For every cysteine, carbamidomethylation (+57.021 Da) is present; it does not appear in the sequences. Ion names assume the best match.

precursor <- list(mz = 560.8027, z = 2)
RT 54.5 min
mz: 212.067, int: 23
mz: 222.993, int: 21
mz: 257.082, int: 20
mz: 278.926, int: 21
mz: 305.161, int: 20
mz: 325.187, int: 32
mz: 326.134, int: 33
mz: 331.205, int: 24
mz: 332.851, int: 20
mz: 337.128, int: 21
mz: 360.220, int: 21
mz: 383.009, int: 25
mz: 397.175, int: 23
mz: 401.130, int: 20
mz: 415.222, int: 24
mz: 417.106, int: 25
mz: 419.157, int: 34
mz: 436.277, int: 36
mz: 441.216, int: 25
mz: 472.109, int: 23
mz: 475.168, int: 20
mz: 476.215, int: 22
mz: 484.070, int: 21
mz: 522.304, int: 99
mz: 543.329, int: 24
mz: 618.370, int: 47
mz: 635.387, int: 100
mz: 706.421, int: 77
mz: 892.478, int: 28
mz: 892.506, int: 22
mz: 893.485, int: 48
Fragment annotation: [(635.387, "y(5)"), (522.304, "y(4)"), (706.421, "y(6)"), (618.370, "y(5)-NH3"), (326.134, "b(3)-H2O"), (892.478, "y(8)"), (397.175, "b(4)-H2O"), (305.161, "y(2)-NH3")]
Leading candidate: EVDAALSLFR
Confidence: 0.90
Also possible: none close
PTMs: none
Molecular formula: C50H81N13O16
Theoretical neutral mass: 1119.5924 Da
Intensity explained: 43%
Measured neutral mass: 1119.591 Da

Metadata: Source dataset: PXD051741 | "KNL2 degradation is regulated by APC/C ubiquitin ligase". The sample was sourced from Arabidopsis thaliana. Protein cleavage by trypsin. The data come from maXis.